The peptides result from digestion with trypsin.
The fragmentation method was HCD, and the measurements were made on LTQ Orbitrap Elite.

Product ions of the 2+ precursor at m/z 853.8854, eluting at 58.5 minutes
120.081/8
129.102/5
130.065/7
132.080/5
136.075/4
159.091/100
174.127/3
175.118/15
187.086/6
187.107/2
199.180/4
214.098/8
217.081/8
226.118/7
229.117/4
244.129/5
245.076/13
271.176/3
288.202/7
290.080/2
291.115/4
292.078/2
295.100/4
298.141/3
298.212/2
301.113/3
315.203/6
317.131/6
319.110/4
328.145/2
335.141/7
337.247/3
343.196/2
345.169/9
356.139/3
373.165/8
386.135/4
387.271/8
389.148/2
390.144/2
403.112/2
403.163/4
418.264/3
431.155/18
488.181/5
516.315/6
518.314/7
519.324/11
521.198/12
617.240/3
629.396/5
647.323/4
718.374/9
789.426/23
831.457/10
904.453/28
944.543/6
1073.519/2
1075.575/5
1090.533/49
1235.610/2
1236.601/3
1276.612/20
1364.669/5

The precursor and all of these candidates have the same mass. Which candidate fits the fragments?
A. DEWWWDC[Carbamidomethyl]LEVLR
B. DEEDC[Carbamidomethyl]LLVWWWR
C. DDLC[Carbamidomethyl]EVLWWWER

Which one? A, DEWWWDC[Carbamidomethyl]LEVLR. The number of matched b and y ions is 12 for A, 2 for B and 1 for C.

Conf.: almost certain, 99%
Matched peaks:
175.118  y1
288.202  y2
387.271  y3
516.315  y4
629.396  y5
789.426  y6
904.453  y7
1090.533  y8
1276.612  y9
245.076  b2
431.155  b3
617.240  b4
271.176  y2-NH3
217.081  a2
403.163  a3
229.117  int EV
345.169  int WW-CO
373.165  int WW
389.148  int DC[Carbamidomethyl]L
159.091  immonium W
Apparently also in the isolation window: VSGVEC[Carbamidomethyl]MIIANDATVK (2+), giving b2 187.107, b3 244.129, b4 343.196, y4 418.264, y7 718.374, y8 831.457, y9 944.543, y10 1075.575, y11 1235.610